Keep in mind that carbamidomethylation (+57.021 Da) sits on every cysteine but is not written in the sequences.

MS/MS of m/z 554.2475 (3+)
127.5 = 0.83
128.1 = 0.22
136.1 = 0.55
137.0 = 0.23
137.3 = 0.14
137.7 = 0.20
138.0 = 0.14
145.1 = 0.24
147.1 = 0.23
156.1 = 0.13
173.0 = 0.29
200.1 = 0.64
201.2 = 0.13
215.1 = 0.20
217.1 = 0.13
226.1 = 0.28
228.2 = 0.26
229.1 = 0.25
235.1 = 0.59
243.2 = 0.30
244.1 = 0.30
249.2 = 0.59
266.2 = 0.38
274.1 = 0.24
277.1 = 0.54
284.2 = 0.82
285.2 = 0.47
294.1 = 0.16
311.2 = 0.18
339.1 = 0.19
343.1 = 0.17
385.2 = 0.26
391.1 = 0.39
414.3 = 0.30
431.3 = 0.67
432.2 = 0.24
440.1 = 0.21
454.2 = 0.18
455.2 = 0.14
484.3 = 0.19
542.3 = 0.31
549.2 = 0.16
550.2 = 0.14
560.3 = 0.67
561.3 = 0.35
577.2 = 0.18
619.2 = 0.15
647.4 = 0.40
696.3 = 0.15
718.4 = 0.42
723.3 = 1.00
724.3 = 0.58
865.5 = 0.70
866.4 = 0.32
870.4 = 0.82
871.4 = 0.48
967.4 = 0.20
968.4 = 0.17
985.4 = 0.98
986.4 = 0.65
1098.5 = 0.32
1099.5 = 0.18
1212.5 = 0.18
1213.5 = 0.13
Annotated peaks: 136.1 [imm Y], 147.1 [y1], 173.0 [b2], 266.2 [y2-H2O], 284.2 [y2], 339.1 [b6++], 431.3 [y3], 432.2 [y3 isotope], 484.3 [y7-H2O++], 542.3 [b9-H2O++], 560.3 [y4], 723.3 [y5], 724.3 [y5 isotope], 870.4 [y6], 871.4 [y6 isotope], 967.4 [y7-H2O], 985.4 [y7], 986.4 [y7 isotope], 1098.5 [y8], 1099.5 [y8 isotope], 1212.5 [y9 or b10-H2O]
Assignment: GDFENLDFYEFHK
Certainty: firm
Theoretical neutral mass: 1659.7205 Da
Precursor mass error: +0.1 ppm
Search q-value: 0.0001
Protein match: Chromosome segregation ATPase-like protein (Tery_1497, Q115P0)
Location: 48-60
Order not fixed by the main ion series: G1-D2, F3-N5

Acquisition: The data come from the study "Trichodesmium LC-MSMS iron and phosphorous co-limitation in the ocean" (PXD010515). Origin (species): Trichodesmium erythraeum IMS101. Protease used: trypsin. Instrument of acquisition: Orbitrap Fusion. Low-resolution MS/MS; allow 0.5 m/z on fragment masses.